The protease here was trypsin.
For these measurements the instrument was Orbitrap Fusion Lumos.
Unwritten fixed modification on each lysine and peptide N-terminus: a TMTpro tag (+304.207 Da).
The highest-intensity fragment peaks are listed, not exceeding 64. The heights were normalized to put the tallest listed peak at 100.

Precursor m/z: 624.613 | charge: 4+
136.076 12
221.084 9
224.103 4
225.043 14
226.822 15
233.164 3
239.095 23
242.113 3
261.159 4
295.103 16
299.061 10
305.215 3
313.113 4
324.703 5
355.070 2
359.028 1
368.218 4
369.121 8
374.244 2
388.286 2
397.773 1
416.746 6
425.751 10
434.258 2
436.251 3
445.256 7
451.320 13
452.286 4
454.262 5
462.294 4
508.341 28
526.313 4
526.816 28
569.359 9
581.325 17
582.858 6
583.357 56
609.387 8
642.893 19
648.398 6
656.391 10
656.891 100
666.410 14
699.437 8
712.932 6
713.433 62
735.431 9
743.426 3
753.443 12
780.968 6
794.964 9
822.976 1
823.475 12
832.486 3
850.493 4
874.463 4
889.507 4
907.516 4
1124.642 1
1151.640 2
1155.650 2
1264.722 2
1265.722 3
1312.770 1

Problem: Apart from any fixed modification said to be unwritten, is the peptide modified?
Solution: No.

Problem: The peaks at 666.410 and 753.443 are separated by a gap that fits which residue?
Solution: The distance between the peaks is 87.033, which fits the residue mass of serine (S), 87.032.

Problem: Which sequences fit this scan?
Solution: KGEELFLYGPSGTGK, 0.99

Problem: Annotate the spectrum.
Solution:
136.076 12 Y immonium
221.084 9 unknown
224.103 4 internal GPS-H2O
225.043 14 unknown
226.822 15 unknown
233.164 3 internal LF-CO
239.095 23 unknown
242.113 3 internal GPS
261.159 4 internal LF
295.103 16 unknown
299.061 10 unknown
305.215 3 intact tag
313.113 4 unknown
324.703 5 y4-H2O++
355.070 2 unknown
359.028 1 unknown
368.218 4 y5-H2O++
369.121 8 unknown
374.244 2 internal LFL
388.286 2 unknown
397.773 1 b2++
416.746 6 y6-H2O++
425.751 10 y6++
434.258 2 unknown
436.251 3 unknown
445.256 7 y7-H2O++
451.320 13 y1
452.286 4 unknown
454.262 5 y7++
462.294 4 b3++
508.341 28 y2
526.313 4 unknown
526.816 28 b4++
569.359 9 unknown
581.325 17 unknown
582.858 6 unknown
583.357 56 b5++
609.387 8 y3
642.893 19 unknown
648.398 6 y4-H2O
656.391 10 unknown
656.891 100 b6++
666.410 14 y4
699.437 8 unknown
712.932 6 unknown
713.433 62 b7++
735.431 9 y5-H2O
743.426 3 unknown
753.443 12 y5
780.968 6 unknown
794.964 9 b8++
822.976 1 unknown
823.475 12 b9++
832.486 3 y6-H2O
850.493 4 y6
874.463 4 unknown
889.507 4 y7-H2O
907.516 4 y7
1124.642 1 unknown
1151.640 2 unknown
1155.650 2 unknown
1264.722 2 unknown
1265.722 3 unknown
1312.770 1 b6

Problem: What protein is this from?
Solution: ABC-type antimicrobial peptide transporter, ATPase component (Bd1111, Q6MNW9), residues 33 to 47.